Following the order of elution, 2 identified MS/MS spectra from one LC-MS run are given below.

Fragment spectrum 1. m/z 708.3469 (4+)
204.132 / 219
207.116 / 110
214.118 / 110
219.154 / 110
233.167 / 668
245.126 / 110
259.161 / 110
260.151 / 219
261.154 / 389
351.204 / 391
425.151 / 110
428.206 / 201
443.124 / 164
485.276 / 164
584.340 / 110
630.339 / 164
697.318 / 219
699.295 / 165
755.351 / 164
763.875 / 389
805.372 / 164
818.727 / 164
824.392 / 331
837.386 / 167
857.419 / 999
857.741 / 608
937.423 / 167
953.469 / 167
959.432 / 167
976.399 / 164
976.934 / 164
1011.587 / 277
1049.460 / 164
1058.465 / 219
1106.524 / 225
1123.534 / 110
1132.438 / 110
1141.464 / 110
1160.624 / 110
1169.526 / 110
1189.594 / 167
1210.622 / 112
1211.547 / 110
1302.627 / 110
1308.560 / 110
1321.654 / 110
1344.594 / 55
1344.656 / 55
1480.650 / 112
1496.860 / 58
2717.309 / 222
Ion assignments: 204.13 = y2 | 214.12 = VGG internal | 233.17 = a2 | 351.20 = y3 | 755.35 = y12-NH3++ | 763.88 = y12++ | 805.37 = y20+++ | 824.39 = y21+++ | 857.42 = y22+++ | 1049.46 = y17-H2O++ | 1058.47 = y17++ | 1189.59 = b11 | 1302.63 = y10 | 2717.31 = y23
Match: IFVGGIKEDTEDSHLRDYFEQFGK
How sure: 0.90

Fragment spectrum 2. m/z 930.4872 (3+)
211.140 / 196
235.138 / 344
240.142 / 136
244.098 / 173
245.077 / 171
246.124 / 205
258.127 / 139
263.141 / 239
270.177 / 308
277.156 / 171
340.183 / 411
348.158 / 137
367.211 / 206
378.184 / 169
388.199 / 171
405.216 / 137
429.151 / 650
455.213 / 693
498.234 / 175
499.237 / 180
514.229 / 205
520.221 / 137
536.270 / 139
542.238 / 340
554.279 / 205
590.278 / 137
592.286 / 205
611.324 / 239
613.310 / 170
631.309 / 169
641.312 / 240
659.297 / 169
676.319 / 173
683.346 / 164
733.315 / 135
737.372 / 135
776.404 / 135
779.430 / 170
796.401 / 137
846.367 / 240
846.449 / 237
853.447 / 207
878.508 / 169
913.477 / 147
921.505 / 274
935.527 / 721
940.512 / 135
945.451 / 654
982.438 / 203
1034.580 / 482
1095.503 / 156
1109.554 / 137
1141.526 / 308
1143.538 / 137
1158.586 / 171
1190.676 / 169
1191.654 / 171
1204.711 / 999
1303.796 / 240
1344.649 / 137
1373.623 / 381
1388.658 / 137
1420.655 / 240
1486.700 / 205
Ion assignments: 263.14 = b2 | 405.22 = QYL internal | 641.31 = PC(+57.02)GNIV internal | 779.43 = y6 | 878.51 = y7 | 935.53 = y8 | 945.45 = b8 | 1034.58 = y9 | 1204.71 = y11 | 1303.80 = y12 | 1373.62 = b12 | 1486.70 = b13
Match: YVEPIEDVPC(+57.02)GNIVGLVGVDQYLIK
How sure: 0.90

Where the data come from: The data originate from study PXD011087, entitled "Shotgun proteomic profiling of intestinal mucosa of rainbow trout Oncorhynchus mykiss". This one is from Oncorhynchus mykiss. Posterior intestinal mucosa scraped, pooled from 3 fish, lysed in urea/thiourea/CHAPS buffer, FASP digestion with trypsin/Lys-C, iRT peptides spiked; microflow C18 LC on TripleTOF 5600+, information-dependent acquisition (Top-40) for library, SWATH for quantification. Proteolysis was carried out with trypsin. Mass spectrometer: TripleTOF 5600.